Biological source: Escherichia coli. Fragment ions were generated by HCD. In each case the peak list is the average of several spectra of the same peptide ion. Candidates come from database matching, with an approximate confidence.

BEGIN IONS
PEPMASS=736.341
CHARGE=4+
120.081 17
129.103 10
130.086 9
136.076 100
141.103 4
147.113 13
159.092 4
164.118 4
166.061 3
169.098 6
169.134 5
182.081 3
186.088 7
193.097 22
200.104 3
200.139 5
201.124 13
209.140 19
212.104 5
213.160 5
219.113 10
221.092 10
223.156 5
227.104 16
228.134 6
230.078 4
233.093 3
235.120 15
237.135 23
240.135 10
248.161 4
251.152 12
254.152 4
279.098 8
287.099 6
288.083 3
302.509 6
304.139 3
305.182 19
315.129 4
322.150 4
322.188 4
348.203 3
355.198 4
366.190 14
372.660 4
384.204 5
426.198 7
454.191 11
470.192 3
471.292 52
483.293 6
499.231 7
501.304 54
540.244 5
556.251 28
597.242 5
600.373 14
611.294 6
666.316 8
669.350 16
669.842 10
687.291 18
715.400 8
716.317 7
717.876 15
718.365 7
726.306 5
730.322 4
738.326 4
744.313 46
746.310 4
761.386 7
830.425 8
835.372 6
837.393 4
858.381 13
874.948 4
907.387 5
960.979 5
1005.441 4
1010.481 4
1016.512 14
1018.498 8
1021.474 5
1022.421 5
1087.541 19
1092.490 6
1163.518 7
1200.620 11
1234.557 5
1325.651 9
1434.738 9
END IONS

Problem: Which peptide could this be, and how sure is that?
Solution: HVFN[+0.9840]GMGYDGDNISPHLAWDDVPVGTK (0.99)

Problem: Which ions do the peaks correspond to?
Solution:
imm(F) 120.08
y1-H2O 129.10
y1-NH3 130.09
imm(Y) 136.08
y1 147.11
imm(W) 159.09
int(GY-CO) 193.10
int(NI-CO) 200.14
int(IS) 201.12
a2 209.14
int(GY) 221.09
int(NI) 228.13
int(DN) 230.08
int(PH) 235.12
b2 237.14
y2 248.16
y5^2+ 251.15
int(PVG) 254.15
int(YD) 279.10
int(GDN) 287.10
int(DGD) 288.08
int(SPH-H2O) 304.14
y3 305.18
int(SPH) 322.15
int(HLA) 322.19
int(PHL) 348.20
int(PVGT) 355.20
b3-H2O 366.19
b7^2+ 372.66
b3 384.20
b8^2+ 454.19
y5-H2O 483.29
b4 499.23
y5 501.30
b5 556.25
y6 600.37
y12^2+ 669.35
y12^2+ isotope 669.84
b6 687.29
y7 715.40
a7 716.32
y13^2+ 717.88
y13^2+ isotope 718.37
b7-H2O 726.31
b7 744.31
y14^2+ 761.39
y8 830.43
y16^2+ 874.95
b8 907.39
y18^2+ 960.98
y9 1016.51
y19^2+ 1018.50
y10 1087.54
y11 1200.62
y13 1434.74

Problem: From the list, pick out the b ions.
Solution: b2, b3, b4, b5, b6, b7 and b8.

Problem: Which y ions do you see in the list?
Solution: y1, y2, y3, y5, y6, y7, y8, y9, y10, y11, y12, y13, y14, y16, y18 and y19.

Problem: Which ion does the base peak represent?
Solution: It is imm(Y) at m/z 136.076: the immonium ion of tyrosine.

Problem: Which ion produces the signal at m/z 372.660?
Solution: The ion at m/z 372.660 is b7^2+, corresponding to the first 7 residues (HVFNGMG), charge 2+.